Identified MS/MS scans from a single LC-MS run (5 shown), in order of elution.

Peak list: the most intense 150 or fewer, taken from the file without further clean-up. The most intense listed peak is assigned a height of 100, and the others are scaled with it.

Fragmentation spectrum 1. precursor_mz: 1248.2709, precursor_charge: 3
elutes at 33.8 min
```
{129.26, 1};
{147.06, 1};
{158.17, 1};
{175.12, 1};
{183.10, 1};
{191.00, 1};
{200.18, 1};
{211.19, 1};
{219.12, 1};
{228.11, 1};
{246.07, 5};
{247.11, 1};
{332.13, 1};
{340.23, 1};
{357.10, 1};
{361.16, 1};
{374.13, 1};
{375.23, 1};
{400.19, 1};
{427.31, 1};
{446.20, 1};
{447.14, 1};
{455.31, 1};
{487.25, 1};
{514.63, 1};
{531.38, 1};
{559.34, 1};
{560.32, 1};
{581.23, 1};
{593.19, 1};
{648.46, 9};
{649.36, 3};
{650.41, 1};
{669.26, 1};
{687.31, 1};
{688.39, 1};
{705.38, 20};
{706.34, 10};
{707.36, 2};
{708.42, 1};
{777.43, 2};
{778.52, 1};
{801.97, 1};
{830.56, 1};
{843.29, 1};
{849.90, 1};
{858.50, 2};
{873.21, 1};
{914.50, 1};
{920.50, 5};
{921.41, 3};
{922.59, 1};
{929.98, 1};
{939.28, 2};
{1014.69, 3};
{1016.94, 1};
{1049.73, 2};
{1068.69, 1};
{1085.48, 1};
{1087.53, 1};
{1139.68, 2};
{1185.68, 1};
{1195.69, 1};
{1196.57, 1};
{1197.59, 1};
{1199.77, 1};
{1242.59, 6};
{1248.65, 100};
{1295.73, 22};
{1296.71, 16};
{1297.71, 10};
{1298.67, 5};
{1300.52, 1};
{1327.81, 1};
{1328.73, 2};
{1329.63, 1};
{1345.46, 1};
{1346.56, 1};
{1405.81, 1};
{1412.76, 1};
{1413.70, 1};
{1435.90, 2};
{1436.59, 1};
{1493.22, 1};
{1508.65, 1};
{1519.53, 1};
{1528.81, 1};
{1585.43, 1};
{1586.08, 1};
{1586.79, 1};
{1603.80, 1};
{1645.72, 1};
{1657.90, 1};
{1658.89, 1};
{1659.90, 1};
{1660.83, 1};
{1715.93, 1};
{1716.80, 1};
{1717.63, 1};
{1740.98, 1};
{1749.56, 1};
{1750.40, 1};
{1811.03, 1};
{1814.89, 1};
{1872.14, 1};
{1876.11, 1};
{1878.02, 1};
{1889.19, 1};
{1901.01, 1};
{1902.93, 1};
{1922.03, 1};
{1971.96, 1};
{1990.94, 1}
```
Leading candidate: SGQAETLADHEGRHLLPSVVHYQQQGHSVGYDAR
Probability: 99%
Fragment annotation: y1+ 175.12, y2+ 246.07, y5+ 581.23, y13+ 1508.65, y14+ 1645.72, y18++ 1014.69, y25++ 1435.90, y26++ 1493.22, y27++ 1528.81, y28++ 1585.43, b11+ 1139.68, b12+ 1196.57, b15++ 801.97, b16+ 1715.93, b16++ 858.50, b20++ 1049.73, b32++ 1749.56, y12-NH3+ 1328.73, b5-H2O+ 455.31, parent-H2O+++ 1242.59, b12+ isotope 1197.59, y12-NH3+ isotope 1329.63

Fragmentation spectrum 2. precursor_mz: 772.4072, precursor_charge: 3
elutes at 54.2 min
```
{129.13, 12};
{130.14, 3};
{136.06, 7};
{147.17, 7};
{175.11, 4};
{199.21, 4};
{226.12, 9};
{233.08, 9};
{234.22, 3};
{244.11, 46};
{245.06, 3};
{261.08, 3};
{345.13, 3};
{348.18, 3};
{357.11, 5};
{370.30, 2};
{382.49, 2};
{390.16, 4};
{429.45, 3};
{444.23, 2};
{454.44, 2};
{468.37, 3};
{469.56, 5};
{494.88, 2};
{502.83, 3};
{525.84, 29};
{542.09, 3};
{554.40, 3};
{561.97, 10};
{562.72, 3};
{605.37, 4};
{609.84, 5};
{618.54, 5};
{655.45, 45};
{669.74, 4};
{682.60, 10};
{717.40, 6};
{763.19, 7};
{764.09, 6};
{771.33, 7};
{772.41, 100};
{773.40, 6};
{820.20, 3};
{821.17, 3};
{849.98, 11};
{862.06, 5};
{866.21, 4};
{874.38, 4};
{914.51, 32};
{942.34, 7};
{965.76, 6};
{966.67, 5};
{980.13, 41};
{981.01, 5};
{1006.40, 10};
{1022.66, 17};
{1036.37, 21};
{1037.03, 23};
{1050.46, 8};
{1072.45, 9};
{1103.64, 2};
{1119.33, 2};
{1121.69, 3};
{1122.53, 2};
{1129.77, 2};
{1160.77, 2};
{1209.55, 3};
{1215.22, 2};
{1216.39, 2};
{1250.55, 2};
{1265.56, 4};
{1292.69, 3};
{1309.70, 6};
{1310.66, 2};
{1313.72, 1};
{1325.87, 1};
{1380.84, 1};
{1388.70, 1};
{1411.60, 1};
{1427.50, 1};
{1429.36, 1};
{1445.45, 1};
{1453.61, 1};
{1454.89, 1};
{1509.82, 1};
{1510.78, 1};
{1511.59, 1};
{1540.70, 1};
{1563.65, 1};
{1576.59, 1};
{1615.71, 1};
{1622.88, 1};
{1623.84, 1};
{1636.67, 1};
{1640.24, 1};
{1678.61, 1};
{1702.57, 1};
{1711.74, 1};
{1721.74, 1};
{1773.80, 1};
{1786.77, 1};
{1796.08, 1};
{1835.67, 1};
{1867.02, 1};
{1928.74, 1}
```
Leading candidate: RRLVITPVDGSDPYEEMIPK
Probability: 99%
Fragment annotation: y1+ 147.17, y2+ 244.11, y3+ 357.11, y8+ 1006.40, y9+ 1121.69, y11+ 1265.56, b6++ 370.30, b8++ 468.37, b9+ 1050.46, b9++ 525.84, b10++ 554.40, b12+ 1309.70, b12++ 655.45, b13+++ 469.56, b15++ 849.98, b16++ 914.51, b17++ 980.13, b18++ 1036.37, y2-H2O+ 226.12, b12-NH3+ 1292.69, a9+ 1022.66, a1+ or y1-H2O+ 129.13, immonium Y 136.06, y9+ isotope 1122.53, b12+ isotope 1310.66

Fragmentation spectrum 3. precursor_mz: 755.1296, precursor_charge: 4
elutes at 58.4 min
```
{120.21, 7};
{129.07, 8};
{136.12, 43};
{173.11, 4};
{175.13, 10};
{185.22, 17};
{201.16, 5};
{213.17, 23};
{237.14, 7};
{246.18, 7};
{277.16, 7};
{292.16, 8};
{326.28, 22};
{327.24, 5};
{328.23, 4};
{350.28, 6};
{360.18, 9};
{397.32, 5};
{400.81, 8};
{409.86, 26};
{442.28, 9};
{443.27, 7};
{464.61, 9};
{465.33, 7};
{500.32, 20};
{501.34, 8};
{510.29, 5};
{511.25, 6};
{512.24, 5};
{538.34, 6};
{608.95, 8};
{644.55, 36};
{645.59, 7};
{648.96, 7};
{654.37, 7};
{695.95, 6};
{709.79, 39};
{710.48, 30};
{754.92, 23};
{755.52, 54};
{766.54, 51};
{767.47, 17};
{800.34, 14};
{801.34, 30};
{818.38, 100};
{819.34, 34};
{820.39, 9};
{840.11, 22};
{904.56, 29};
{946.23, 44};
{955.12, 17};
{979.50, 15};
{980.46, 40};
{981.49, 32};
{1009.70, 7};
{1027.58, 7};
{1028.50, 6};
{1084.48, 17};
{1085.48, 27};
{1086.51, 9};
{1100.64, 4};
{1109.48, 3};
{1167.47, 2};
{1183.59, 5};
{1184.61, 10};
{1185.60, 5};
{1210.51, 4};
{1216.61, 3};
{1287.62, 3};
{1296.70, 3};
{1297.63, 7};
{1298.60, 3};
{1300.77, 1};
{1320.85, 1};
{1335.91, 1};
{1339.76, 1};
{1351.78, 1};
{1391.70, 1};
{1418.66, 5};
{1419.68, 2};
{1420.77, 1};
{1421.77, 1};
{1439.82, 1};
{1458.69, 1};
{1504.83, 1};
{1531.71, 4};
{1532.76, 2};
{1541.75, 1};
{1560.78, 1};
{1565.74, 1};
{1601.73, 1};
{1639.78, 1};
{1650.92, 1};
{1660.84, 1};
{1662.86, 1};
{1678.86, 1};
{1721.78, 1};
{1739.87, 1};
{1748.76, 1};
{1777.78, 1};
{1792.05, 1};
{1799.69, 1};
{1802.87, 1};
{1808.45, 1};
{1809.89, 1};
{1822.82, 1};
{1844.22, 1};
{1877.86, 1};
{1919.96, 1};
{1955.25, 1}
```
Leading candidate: LVHNGNPNRTLAMIFETYQPGTTTGER
Probability: 99%
Fragment annotation: y1+ 175.13, y8+ 818.38, y8++ 409.86, y10+ 1109.48, y11+ 1210.51, b2+ 213.17, b3+ 350.28, b11+ 1216.61, b11++ 608.95, b12+ 1287.62, b12++ 644.55, b13+ 1418.66, b13++ 709.79, b14+ 1531.71, b15+ 1678.86, b15++ 840.11, b16++ 904.56, b17++ 955.12, b19++ 1100.64, y8-NH3+ 801.34, b10-H2O+ 1085.48, b18-H2O++ 1027.58, a2+ 185.22, b14++ or b20+++ 766.54, y14++ or y8-H2O+ 800.34, y9+ or b17-H2O++ 946.23, immonium F 120.21, immonium Y 136.12, y8+ isotope 819.34, b13+ isotope 1419.68, b14+ isotope 1532.76

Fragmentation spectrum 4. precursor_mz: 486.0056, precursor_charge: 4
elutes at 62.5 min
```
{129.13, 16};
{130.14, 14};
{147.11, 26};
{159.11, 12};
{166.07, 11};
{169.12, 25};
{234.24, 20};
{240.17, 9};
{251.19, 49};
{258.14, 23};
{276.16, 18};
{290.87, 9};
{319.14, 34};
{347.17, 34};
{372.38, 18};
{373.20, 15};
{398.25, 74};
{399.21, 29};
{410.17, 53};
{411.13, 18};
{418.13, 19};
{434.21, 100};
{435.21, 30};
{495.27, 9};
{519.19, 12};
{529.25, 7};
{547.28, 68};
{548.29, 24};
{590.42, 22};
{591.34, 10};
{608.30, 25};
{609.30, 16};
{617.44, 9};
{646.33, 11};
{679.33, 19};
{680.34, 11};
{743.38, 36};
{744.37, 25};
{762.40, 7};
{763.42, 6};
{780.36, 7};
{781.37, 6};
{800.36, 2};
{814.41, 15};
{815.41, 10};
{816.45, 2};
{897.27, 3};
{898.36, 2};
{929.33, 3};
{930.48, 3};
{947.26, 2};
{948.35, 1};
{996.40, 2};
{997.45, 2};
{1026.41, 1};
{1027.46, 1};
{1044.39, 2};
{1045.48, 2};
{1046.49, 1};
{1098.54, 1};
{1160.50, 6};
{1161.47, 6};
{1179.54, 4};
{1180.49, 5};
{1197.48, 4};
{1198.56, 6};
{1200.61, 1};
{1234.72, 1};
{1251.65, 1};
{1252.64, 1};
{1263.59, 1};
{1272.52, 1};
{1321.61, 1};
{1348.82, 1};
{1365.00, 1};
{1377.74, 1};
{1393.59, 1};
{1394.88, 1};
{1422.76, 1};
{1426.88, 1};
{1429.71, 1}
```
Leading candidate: [Acetyl]-SANAETQTPQQPVKKSGK
Probability: 98%
Fragment annotation: y1+ 147.11, y5+ 547.28, y6+ 646.33, y7+ 743.38, y7++ 372.38, y11+ 1197.48, y15++ 814.41, b5++ 258.14, b11+ 1198.56, y1-H2O+ 129.13, y5-H2O+ 529.25, y11-H2O++ 590.42, y5+ isotope 548.29

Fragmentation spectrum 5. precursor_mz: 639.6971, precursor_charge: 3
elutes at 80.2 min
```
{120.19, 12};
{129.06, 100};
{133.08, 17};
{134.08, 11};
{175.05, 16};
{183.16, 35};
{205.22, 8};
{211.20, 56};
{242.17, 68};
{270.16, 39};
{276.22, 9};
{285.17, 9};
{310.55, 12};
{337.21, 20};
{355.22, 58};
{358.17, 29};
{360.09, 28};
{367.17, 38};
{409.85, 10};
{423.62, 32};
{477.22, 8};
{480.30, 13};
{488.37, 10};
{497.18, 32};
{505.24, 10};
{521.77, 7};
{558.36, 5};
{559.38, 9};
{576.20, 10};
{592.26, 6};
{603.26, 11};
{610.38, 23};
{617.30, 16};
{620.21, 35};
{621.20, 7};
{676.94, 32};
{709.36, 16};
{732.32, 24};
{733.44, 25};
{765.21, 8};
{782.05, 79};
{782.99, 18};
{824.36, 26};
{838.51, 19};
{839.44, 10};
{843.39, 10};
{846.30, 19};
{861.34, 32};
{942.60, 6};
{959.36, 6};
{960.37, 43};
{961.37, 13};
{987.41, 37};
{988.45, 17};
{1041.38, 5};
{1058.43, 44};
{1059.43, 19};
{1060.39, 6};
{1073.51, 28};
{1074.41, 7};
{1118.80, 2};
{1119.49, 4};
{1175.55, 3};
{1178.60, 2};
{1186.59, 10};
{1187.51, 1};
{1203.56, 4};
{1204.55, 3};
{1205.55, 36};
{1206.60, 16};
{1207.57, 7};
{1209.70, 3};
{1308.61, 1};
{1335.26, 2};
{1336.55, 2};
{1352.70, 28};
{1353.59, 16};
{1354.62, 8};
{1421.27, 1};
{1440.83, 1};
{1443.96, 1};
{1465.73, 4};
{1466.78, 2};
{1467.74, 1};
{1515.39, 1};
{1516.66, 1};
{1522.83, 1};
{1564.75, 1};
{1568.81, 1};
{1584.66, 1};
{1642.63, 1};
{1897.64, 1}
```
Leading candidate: LKIPLFFAYDVLHGQR
Probability: 99%
Fragment annotation: y1+ 175.05, y3+ 360.09, y4+ 497.18, y5+ 610.38, y6+ 709.36, y7+ 824.36, y8+ 987.41, y9+ 1058.43, y10+ 1205.55, y10++ 603.26, y11+ 1352.70, y11++ 676.94, y12+ 1465.73, y12++ 733.44, y13++ 782.05, y14++ 838.51, y14+++ 559.38, b2+ 242.17, b3+ 355.22, y2-H2O+ 285.17, y5-H2O+ 592.26, y9-NH3+ 1041.38, b3-H2O+ 337.21, immonium F 120.19, y8+ isotope 988.45, y9+ isotope 1059.43, y10+ isotope 1206.60, y11+ isotope 1353.59, y12+ isotope 1466.78

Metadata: Peptides were generated by digestion with trypsin. Measured on Orbitrap Fusion (HCD). Fragment tolerance: 0.5 m/z.